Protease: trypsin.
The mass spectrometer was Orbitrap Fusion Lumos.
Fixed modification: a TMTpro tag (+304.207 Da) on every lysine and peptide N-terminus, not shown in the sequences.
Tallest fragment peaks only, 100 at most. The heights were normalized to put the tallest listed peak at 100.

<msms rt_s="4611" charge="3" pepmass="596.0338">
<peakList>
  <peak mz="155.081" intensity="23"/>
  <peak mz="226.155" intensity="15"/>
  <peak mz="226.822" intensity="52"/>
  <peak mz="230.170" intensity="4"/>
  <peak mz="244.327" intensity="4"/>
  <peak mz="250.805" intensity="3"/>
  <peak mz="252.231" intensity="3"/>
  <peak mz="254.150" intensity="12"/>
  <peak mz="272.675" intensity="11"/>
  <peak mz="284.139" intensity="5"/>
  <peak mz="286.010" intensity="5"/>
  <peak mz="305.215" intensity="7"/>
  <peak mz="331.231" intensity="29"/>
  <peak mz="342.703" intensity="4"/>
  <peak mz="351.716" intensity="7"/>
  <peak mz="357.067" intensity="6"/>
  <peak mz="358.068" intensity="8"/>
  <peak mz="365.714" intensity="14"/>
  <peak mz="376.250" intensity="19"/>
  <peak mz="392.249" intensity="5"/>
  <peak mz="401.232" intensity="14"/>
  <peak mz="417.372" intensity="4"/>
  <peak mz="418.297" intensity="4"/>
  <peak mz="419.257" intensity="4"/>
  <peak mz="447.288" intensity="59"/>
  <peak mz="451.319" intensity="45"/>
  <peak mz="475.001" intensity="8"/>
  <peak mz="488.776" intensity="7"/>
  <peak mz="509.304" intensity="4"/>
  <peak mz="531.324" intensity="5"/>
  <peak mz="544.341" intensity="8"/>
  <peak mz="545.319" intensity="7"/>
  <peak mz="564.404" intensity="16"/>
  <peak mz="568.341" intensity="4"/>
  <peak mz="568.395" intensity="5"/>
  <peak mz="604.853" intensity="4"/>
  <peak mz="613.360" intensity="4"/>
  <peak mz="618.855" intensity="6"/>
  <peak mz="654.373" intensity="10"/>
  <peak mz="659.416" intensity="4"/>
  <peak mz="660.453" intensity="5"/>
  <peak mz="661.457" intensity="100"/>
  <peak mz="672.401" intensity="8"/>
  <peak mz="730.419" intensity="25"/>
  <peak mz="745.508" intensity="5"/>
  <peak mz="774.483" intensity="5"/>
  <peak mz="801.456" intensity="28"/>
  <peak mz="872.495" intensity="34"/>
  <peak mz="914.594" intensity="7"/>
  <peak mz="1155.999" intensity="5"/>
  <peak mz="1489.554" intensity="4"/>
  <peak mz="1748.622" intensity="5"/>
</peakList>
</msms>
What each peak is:
661.457: y(3)
447.288: b(2)
451.319: y(1)
872.495: b(6)
331.231: y(3)²⁺
801.456: b(5)
730.419: b(4)
155.081: int(PG)
376.250: b(1)
564.404: y(2)
254.150: int(PGV)
544.341: b(3)
914.594: y(6)
305.215: intact tag
284.139: int(PW)
613.360: y(9)-NH3²⁺
Top hit: AAPWAAPGVPLK [99%]
Modified residues: only the fixed ones; Calculated monoisotopic mass: 1785.0798 Da; Precursor mass error: -0.1 ppm; Explained intensity: 61%; Bond coverage: 9 of 11; Peptide ends: one end was not made by the enzyme